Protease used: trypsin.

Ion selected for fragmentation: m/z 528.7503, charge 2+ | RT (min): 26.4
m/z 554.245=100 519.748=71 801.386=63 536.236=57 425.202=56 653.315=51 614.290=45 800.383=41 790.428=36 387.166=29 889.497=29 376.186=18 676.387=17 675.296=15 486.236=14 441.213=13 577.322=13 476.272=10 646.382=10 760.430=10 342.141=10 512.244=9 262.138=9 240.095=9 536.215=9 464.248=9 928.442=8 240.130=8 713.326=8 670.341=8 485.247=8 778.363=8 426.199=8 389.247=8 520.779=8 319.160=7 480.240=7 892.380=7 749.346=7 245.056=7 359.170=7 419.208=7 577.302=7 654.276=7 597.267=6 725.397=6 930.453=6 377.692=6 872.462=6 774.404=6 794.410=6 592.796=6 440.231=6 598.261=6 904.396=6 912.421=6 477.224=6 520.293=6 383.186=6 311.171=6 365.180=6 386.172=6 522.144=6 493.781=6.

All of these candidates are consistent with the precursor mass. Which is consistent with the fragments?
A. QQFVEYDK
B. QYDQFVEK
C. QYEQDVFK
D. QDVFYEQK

A = QQFVEYDK.

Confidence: very high
Peak identities:
| m/z | ion |
|---|---|
| 240.095 | b2-NH3 |
| 262.138 | y2 |
| 376.186 | internal FVE |
| 387.166 | b3-NH3 |
| 425.202 | y3 |
| 485.247 | b4-H2O |
| 486.236 | b4-NH3 |
| 519.748 | precursor-H2O²⁺ |
| 536.236 | y4-H2O |
| 554.245 | y4 |
| 614.290 | b5-H2O |
| 653.315 | y5 |
| 800.383 | y6 |
| 892.380 | b7-H2O |
| 928.442 | y7 |